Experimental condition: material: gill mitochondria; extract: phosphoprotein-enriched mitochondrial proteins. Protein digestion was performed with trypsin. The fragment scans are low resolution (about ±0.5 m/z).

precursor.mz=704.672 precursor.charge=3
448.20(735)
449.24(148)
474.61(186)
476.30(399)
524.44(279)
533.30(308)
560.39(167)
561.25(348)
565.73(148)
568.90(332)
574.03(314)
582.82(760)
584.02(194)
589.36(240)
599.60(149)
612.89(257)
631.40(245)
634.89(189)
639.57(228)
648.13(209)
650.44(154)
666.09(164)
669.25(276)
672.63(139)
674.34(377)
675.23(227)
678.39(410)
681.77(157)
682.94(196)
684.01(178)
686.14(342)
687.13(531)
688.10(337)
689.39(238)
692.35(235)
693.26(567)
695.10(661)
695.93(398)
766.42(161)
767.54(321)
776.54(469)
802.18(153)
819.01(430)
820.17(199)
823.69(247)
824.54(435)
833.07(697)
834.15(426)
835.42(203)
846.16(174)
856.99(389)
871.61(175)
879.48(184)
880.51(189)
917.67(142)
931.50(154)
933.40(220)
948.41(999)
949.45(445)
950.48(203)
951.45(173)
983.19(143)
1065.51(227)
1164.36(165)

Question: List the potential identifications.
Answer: SVLHNDGLDNVNC[+57.0215]LIDGEK (0.99)

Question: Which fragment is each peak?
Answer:
m/z 448.20: y4
m/z 561.25: y5 +I
m/z 674.34: y6 +L
m/z 948.41: y8 +NC[+57.0215]
m/z 476.30: b9^2+
m/z 1065.51: b10 +N
m/z 533.30: b10^2+
m/z 582.82: b11^2+ +V
m/z 776.54: b14^2+ +NC[+57.0215]L
m/z 833.07: b15^2+ +I
m/z 933.40: b9-H2O
m/z 524.44: y9^2+ or b10-H2O^2+
m/z 449.24: y4 13C
m/z 949.45: y8 13C

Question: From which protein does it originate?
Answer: Uncharacterized protein (A0A8W8IC03), residues 168 to 186; number of other genes with the same peptide: 1.

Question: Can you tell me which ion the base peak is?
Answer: m/z 948.41 is assigned as y8, that is, the last 8 residues (NCLIDGEK), charge 1+.

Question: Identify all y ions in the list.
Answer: y4, y5, y6 and y8.

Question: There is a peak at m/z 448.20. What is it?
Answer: Ion y4 is the peak at m/z 448.20: the last 4 residues (DGEK), charge 1+.